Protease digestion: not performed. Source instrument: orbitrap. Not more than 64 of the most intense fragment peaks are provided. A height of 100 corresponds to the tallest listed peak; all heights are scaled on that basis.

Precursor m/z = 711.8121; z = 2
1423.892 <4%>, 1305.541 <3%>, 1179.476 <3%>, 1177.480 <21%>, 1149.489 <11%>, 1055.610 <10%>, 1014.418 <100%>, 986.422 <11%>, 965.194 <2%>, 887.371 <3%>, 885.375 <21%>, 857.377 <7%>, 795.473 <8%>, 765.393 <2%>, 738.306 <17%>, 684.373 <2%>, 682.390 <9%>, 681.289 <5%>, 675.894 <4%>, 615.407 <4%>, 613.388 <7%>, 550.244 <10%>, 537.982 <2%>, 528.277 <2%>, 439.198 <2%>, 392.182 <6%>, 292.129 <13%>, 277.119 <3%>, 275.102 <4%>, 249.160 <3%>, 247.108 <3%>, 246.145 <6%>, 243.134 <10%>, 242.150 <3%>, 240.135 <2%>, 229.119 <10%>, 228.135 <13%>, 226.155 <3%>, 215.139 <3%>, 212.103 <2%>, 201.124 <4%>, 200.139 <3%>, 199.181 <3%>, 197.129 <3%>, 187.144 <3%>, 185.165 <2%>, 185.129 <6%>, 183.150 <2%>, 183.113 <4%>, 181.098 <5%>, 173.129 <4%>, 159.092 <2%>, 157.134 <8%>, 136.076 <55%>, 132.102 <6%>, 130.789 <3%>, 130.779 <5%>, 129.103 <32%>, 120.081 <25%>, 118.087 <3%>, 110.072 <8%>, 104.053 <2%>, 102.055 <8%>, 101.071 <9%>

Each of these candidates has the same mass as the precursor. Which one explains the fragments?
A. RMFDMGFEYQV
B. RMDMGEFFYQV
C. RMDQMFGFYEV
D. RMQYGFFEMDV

It is A, RMFDMGFEYQV.

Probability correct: 99%
Fragment assignments:
b8	1014.418
immonium Y	136.076
immonium F	120.081
b7	885.375
b9	1177.480
b6	738.306
internal YQ	292.129
y2-18	228.135
a9	1149.489
a8	986.422
b4	550.244
y2-17	229.119
immonium Q	101.071
immonium E	102.055
a7	857.377
y2	246.145
y3-17	392.182
b5	681.289
b10	1305.541
internal FE	277.119
y1	118.087
immonium M	104.053